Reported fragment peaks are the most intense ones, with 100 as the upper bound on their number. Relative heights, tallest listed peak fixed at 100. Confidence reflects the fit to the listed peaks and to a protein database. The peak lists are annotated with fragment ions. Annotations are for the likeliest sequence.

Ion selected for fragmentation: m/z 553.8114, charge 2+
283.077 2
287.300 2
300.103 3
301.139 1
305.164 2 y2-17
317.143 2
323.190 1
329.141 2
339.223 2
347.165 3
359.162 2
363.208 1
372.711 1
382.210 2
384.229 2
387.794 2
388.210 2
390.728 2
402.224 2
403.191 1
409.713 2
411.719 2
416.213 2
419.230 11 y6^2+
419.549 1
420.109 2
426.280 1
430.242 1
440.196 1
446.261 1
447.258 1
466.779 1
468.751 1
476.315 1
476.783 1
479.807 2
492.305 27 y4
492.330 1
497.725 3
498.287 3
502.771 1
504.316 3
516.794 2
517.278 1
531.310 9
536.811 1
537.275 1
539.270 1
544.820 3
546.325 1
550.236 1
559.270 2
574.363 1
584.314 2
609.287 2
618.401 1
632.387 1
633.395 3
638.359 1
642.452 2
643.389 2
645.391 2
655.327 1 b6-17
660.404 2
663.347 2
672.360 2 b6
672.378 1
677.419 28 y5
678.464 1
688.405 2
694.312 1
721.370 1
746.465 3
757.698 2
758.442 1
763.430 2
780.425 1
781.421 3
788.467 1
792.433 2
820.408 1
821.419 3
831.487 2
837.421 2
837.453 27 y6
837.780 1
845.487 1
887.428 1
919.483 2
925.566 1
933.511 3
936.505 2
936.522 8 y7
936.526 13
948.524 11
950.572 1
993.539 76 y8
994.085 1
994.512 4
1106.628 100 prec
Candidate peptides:
1. IGVC[+57.0215]K[+57.0215]GIFR 75%

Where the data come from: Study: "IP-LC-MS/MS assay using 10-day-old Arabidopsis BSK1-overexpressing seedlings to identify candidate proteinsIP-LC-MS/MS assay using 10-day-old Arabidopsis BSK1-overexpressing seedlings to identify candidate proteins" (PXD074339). Source species: Arabidopsis thaliana. Seedling proteins extracted in sucrose/Tris buffer, anti-GFP magnetic bead immunoprecipitation, DTT reduction, iodoacetamide alkylation, trypsin digestion; Easy-nLC 1200 coupled to timsTOF Pro LC-MS/MS. Sample details: material: seedlings; time: 10 days; extract: anti-GFP immunoprecipitation. The sample was digested using trypsin. Acquired on timsTOF Pro with CID.